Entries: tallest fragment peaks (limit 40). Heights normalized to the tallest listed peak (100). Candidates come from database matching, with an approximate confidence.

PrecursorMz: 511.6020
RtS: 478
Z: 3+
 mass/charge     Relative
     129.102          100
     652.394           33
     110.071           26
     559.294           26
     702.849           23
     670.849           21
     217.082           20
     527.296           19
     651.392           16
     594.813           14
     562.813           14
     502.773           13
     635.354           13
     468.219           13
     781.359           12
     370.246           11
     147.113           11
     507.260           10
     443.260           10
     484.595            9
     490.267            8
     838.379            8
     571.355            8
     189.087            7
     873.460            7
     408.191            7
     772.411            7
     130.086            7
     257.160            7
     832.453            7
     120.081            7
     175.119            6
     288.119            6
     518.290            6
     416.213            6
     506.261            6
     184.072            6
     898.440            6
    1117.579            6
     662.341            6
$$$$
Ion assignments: 147.113 is y1 +K; 408.191 is y3 +NM(ox); 507.260 is y4 +V; 635.354 is y5 +K; 772.411 is y6 +H; 873.460 is y7 +T; 1117.579 is y9 +PF; 559.294 is y9++; 594.813 is y10++ +A; 702.849 is y12++ +SE; 416.213 is b4; 898.440 is b8; 129.102 is y1-H2O; 130.086 is y1-NH3; 443.260 is y4-CH4SO; 571.355 is y5-CH4SO; 527.296 is y9-CH4SO++; 562.813 is y10-CH4SO++; 670.849 is y12-CH4SO++; 490.267 is prec-CH4SO+++; 288.119 is int(SEA); 110.071 is imm(H); 120.081 is imm(F)
Top hit: KSEAPFTHKVNM(ox)K (confidence 0.99)
Modified residues: oxidation on M12
Theoretical neutral mass: 1531.7817 Da
Share of listed intensity explained: 66%
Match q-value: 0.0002
Source protein: Nexilin (NEXN, Q0ZGT2)
Species: Homo sapiens

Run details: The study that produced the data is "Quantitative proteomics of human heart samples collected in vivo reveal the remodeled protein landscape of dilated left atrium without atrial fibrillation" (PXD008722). The sample was prepared from Homo sapiens. Sample details: material: right atrium biopsy; clinical group: mitral valve regurgitation; fraction: 6. Protease for the digest: trypsin. Acquired on Q Exactive with HCD.